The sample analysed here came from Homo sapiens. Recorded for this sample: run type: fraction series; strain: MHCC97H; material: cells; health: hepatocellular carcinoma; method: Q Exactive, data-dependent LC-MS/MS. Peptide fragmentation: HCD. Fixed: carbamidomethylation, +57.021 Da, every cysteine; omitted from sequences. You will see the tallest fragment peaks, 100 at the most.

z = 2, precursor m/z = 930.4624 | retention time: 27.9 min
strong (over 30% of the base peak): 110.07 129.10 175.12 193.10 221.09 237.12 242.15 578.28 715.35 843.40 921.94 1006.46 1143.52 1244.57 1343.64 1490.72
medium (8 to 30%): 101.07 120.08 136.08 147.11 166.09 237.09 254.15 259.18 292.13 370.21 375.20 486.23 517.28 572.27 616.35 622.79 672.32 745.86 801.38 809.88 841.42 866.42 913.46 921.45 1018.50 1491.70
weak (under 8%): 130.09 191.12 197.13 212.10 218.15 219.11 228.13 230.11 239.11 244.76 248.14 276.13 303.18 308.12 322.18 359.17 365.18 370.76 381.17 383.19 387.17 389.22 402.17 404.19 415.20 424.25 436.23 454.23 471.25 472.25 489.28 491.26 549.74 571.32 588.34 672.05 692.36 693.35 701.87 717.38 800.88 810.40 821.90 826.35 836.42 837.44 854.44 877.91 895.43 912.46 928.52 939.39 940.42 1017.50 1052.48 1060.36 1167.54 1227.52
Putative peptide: GAIQFVTHYQHSSTQR
Reliability: confident
PTMs: none | Error: +1.5 ppm | Intensity explained: 65% | Cleavages seen: 13 of 15 | Protein: Protein transport protein Sec23B (SEC23B, Q15437) | Position in protein: 479-494 | Organism: Homo sapiens | Observed mass: 1858.910 Da
Peak labels: 101.07 a2; 110.07 imm(H); 120.08 imm(F); 136.08 imm(Y); 175.12 y1; 212.10 internal TQ-18; 230.11 internal TQ; 239.11 internal TH; 242.15 b3; 248.14 internal QF-28; 276.13 internal QF; 292.13 internal YQ; 303.18 y2; 370.21 b4; 375.20 internal QFV; 389.22 internal IQF; 402.17 internal THY; 489.28 a5; 491.26 y4; 517.28 b5; 572.27 y9(2+); 578.28 y5; 588.34 a6; 616.35 b6; 622.79 y10(2+); 672.32 y11(2+); 715.35 y6; 745.86 y12(2+); 800.88 y13-18(2+); 801.38 y13-17(2+); 809.88 y13(2+); 837.44 b8-17; 843.40 y7; 854.44 b8; 866.42 y14(2+); 921.45 precursor-18(2+); 921.94 precursor-17(2+); 1006.46 y8; 1017.50 b9; 1143.52 y9; 1244.57 y10; 1343.64 y11; 1490.72 y12